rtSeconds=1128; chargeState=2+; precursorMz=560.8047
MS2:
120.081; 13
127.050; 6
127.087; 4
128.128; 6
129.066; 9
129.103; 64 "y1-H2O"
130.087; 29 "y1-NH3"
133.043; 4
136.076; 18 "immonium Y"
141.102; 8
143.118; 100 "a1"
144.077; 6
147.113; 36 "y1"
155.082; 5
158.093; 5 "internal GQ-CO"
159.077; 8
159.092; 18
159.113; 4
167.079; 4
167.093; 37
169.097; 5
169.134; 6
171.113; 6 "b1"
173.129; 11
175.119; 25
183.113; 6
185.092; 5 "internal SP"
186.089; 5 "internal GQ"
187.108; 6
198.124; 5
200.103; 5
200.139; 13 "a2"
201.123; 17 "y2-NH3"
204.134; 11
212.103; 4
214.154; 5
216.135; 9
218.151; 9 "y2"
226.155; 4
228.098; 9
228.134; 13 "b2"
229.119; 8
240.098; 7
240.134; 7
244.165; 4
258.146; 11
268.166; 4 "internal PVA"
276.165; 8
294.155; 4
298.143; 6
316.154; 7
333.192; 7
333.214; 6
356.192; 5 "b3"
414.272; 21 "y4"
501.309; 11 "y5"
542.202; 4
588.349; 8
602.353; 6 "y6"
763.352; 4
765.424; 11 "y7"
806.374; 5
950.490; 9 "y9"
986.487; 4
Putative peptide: [+57.0215]-LGQYTSPVAK (probable)
Elemental formula: C50H81N13O16; Monoisotopic mass: 1119.5924 Da; Precursor mass error: +2.2 ppm; Matched intensity: 53%; Observed mass: 1119.595 Da; Order not shown by the fragments: P7-V8

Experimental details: Peptides were produced with trypsin as the protease. Acquisition details: instrument Q Exactive HF, fragmentation HCD.